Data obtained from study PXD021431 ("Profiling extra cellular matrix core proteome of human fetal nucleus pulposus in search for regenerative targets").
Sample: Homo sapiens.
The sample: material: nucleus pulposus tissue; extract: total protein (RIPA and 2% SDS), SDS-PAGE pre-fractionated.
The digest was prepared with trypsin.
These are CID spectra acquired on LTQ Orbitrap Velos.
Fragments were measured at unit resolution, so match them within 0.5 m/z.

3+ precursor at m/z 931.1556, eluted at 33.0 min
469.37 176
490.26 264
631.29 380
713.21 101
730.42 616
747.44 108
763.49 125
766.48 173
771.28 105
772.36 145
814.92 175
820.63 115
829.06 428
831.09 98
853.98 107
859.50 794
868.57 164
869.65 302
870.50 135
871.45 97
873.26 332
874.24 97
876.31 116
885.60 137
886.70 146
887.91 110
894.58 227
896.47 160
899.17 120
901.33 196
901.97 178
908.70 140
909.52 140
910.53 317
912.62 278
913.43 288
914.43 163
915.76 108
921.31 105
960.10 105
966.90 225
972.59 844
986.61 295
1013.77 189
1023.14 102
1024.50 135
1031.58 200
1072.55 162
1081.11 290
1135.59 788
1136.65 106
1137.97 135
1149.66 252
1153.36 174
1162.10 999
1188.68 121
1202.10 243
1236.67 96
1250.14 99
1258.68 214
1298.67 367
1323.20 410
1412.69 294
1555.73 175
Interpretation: LKNIPTVNENLE[+14.0157]NYYLEVNQLEK
Probability correct: 75%
Not ruled out: LKNIPTVNE[+14.0157]NLENYYLEVNQLEK (10%)
Fragment matches, taking the likeliest candidate: 631.29 = y5 | 730.42 = y6 | 859.50 = y7 | 972.59 = y8 | 1135.59 = y9 | 1298.67 = y10 | 1412.69 = y11 | 1555.73 = y12 | 1013.77 = y16(2+) | 1162.10 = y19(2+) | 469.37 = b4 | 766.48 = b7 | 1236.67 = b11 | 747.44 = b13(2+) | 829.06 = b14(2+) | 910.53 = b15(2+) | 966.90 = b16(2+) | 1031.58 = b17(2+) | 1081.11 = b18(2+) | 1137.97 = b19(2+) | 1202.10 = b20(2+) | 1258.68 = b21(2+) | 1323.20 = b22(2+) | 1136.65 = y9+i